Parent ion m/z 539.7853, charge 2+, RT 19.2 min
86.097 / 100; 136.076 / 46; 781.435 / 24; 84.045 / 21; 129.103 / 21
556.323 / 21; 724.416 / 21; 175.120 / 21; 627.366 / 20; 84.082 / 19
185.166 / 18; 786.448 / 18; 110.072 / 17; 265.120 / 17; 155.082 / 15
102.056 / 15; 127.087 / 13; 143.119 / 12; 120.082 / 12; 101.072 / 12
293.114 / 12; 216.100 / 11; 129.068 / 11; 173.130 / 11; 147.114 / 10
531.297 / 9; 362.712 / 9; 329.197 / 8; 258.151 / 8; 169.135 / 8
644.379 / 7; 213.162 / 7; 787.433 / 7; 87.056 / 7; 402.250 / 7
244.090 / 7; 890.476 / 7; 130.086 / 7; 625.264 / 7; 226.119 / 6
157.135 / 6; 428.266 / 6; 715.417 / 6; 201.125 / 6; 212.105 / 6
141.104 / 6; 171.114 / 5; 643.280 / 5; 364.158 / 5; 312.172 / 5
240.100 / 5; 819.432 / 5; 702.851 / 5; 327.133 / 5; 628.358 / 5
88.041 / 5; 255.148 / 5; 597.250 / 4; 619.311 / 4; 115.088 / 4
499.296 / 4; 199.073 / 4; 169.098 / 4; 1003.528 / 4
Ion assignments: 175.12 (y1+) | 402.25 (y4+) | 531.30 (y5+) | 644.38 (y6+) | 715.42 (y7+) | 786.45 (y8+) | 293.11 (b2+) | 364.16 (b3+) | 265.12 (a2+) | 84.05 (imm E-H2O) | 86.10 (imm L/I) | 102.06 (imm E) | 136.08 (imm Y)
Match: YEAALEGAVR - 99%
Chemical formula: C47H75N13O16
Monoisotopic mass: 1077.5455 Da
Intensity explained: 38%
Bonds covered: 6 of 9
Protein: Smoothelin-like protein 2 (SMTNL2, Q2TAL5)
Species: Homo sapiens
Observed mass: 1077.556 Da

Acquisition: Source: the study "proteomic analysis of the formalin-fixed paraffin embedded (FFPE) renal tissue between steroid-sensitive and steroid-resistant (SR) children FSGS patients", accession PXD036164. Sample organism: Homo sapiens. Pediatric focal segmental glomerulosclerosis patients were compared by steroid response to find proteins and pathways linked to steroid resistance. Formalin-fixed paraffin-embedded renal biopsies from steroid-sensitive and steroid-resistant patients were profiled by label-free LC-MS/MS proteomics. Experimental condition: material: kidney biopsy, formalin-fixed paraffin-embedded; clinical group: focal segmental glomerulosclerosis (children). The digest was prepared with trypsin. Setup: Q Exactive HF, HCD.